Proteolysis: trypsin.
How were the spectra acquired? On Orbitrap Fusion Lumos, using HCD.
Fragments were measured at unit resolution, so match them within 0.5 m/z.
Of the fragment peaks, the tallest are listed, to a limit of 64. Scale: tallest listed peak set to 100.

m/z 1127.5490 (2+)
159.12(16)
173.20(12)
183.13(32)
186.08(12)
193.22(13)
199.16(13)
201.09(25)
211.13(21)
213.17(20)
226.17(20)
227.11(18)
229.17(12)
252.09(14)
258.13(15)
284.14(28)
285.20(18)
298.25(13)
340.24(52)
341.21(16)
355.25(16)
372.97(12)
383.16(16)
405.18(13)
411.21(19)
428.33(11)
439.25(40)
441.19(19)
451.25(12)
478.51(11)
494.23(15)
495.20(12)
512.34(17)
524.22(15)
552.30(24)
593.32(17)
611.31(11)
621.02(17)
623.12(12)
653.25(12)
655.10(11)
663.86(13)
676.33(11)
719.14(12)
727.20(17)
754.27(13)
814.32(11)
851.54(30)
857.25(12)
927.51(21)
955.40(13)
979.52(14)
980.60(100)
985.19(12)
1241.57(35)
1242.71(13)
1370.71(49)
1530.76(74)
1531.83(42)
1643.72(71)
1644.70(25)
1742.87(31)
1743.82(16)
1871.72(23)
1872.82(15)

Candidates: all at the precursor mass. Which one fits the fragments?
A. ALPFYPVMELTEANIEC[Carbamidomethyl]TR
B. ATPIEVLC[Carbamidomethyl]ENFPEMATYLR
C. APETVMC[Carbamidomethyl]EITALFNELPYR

Option: B; peptide: ATPIEVLC[Carbamidomethyl]ENFPEMATYLR.

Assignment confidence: 0.99
Identified fragments: [(173.20, "b2"), (252.09, "b3-H2O"), (355.25, "a4"), (383.16, "b4"), (451.25, "y3"), (494.23, "b5-H2O"), (512.34, "b5"), (552.30, "y4"), (593.32, "b6-H2O"), (611.31, "b6"), (623.12, "y5"), (754.27, "y6"), (980.60, "y8"), (1241.57, "y10"), (1242.71, "y10 M+1"), (1370.71, "y11"), (1530.76, "y12"), (1531.83, "y12 M+1"), (1643.72, "y13"), (1644.70, "y13 M+1"), (1742.87, "y14"), (1743.82, "y14 M+1"), (1871.72, "y15"), (1872.82, "y15 M+1")]